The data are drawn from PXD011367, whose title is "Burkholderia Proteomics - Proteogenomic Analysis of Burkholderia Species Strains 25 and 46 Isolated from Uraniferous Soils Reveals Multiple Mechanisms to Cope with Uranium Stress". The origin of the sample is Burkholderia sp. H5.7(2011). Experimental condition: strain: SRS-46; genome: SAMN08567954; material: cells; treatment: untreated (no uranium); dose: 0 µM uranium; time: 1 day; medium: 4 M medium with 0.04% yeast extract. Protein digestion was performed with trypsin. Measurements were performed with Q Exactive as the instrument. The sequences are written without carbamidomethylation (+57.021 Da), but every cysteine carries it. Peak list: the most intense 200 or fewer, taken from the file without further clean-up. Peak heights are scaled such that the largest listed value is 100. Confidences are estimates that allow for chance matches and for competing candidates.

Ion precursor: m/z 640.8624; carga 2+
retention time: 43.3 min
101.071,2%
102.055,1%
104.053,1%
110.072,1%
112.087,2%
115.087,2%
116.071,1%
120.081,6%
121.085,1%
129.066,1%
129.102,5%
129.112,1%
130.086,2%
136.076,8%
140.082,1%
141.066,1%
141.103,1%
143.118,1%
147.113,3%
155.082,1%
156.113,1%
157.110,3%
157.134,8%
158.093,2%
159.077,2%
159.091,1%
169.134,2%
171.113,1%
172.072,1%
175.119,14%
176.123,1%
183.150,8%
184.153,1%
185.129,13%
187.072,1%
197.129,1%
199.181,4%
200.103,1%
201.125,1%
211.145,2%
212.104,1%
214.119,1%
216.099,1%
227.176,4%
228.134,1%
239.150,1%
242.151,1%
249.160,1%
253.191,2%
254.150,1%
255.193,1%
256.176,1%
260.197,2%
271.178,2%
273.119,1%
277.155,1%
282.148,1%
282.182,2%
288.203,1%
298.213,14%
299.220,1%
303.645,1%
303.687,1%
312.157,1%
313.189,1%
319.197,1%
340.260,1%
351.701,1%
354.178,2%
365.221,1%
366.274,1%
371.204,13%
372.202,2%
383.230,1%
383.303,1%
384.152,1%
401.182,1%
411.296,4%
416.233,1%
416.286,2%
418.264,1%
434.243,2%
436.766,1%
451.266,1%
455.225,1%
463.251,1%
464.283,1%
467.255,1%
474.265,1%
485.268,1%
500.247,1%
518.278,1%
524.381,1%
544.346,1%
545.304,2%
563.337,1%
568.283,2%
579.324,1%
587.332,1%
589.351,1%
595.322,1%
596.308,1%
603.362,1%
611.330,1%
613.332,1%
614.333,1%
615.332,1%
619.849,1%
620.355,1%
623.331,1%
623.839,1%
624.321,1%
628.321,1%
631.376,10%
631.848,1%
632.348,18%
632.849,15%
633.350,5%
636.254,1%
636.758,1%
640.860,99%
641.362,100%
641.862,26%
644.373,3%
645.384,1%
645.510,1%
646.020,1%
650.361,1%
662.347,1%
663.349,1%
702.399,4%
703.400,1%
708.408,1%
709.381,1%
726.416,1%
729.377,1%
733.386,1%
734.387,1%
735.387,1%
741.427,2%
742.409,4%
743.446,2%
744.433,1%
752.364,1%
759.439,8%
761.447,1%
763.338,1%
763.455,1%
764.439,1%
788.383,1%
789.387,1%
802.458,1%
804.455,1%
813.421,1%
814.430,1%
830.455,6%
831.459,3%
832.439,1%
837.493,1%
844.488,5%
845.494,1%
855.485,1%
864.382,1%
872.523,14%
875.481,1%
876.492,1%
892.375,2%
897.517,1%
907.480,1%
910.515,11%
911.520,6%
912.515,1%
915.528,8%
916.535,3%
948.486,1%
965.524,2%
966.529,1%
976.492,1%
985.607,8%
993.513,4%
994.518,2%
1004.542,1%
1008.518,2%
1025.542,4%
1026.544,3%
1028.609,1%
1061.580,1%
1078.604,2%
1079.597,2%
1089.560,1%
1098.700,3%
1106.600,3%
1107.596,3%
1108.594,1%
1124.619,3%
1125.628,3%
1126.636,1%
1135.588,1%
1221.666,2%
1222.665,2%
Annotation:
175.119: y1 +R
288.203: y2 +L
451.266: y3 +Y
579.324: y4 +Q
650.361: y5 +A
910.515: y7 +FL
1025.542: y8 +D
1124.619: y9 +V
256.176: b2 +RV
371.204: b3 +D
518.278: b4 +F
702.399: b6 +LA
351.701: b6^2
830.455: b7 +Q
993.513: b8 +Y
1106.600: b9 +L
157.110: y1-H2O
158.093: y1-NH3
271.178: y2-NH3
434.243: y3-NH3
1008.518: y8-NH3
239.150: b2-NH3
354.178: b3-NH3
813.421: b7-NH3
976.492: b8-NH3
129.112: a1
802.458: a7
965.524: a8
1078.604: a9
632.348: p-NH3^2
640.860: p^2
313.189: int(LAQ)
101.071: Q immonium
112.087: R-NH3 immonium
120.081: F immonium
136.076: Y immonium
121.085: F immonium+i
176.123: y1+i
632.849: p-NH3^2+i
633.350: p-NH3^2+2i
641.362: p^2+i
641.862: p^2+2i
703.400: b6+i
814.430: b7-NH3+i
831.459: b7+i
911.520: y7+i
966.529: a8+i
994.518: b8+i
1026.544: y8+i
1107.596: b9+i
1108.594: b9+2i
1125.628: y9+i
1126.636: y9+2i
Candidate sequences:
* RVDFLAQYLR, firm
Modified residues: none; Elemental formula: C59H93N17O15; Calculated mass: 1279.7037 Da; Precursor error: +5.1 ppm; Residues whose order the peaks leave open: none